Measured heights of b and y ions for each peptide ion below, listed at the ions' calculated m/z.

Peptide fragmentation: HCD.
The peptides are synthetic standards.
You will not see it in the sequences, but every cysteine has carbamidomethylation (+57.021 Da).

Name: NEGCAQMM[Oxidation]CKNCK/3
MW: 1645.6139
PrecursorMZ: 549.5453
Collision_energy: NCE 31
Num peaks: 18
147.113 56 y1
244.093 228 b2
301.114 36 b3
307.143 83 y2
421.186 97 y3
428.677 57 y6++
494.198 201 y7++
532.182 42 b5
558.227 229 y8++
593.745 451 y9++
673.761 226 y10++
702.271 999 y11++
709.312 99 y5
766.793 79 y12++
856.347 85 y6
987.388 118 y7
1115.446 39 y8
1186.484 37 y9

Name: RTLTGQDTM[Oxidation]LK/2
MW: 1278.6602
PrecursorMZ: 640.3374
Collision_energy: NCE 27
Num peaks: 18
147.113 291 y1
260.197 264 y2
371.240 48 b3
407.232 56 y3
437.225 84 b8++
472.288 67 b4
508.280 741 y4
510.743 89 b9++
567.285 51 b10++
623.307 60 y5
657.368 87 b6
772.395 999 b7
808.387 45 y7
873.442 175 b8
909.435 48 y8
1020.478 491 b9
1123.566 61 y10
1133.562 335 b10

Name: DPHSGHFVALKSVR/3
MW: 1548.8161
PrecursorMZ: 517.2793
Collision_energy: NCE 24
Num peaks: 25
175.119 37 y1
213.087 77 b2
245.161 17 y4++
301.703 59 y5++
337.221 102 y6++
350.146 141 b3
361.219 161 y3
386.756 103 y7++
389.667 229 b7++
437.178 26 b4
439.201 223 b8++
460.290 176 y8++
474.720 207 b9++
489.314 222 y4
528.819 25 y9++
557.330 209 y10++
595.309 32 b11++
600.846 999 y11++
602.398 201 y5
631.258 36 b6
638.825 30 b12++
669.375 417 y12++
673.436 422 y6
772.504 90 y7
778.327 24 b7

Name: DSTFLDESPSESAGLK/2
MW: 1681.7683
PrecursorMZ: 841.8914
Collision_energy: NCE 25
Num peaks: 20
147.113 52 y1
304.114 121 b3
317.218 67 y3
388.255 20 y4
451.182 235 b4
475.287 74 y5
564.266 225 b5
616.804 21 y12++
679.293 101 b6
690.338 131 y13++
691.362 19 y7
740.862 71 y14++
788.415 739 y8
808.336 81 b7
875.447 637 y9
895.368 112 b8
1004.490 412 y10
1119.516 999 y11
1232.600 567 y12
1379.669 105 y13

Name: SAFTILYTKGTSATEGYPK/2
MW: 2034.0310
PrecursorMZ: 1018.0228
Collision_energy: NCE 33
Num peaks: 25
147.113 127 y1
159.076 30 b2
244.166 999 y2
306.145 215 b3
407.193 426 b4
464.250 172 y4
520.277 214 b5
593.293 31 y5
633.361 163 b6
694.341 79 y6
701.846 35 y13++
758.388 123 y14++
765.378 77 y7
814.930 36 y15++
852.410 124 y8
938.988 78 y17++
953.457 88 y9
1010.479 453 y10
1138.574 220 y11
1183.636 33 b11
1239.622 347 y12
1402.685 319 y13
1515.769 183 y14
1628.817 27 b16
1628.853 27 y15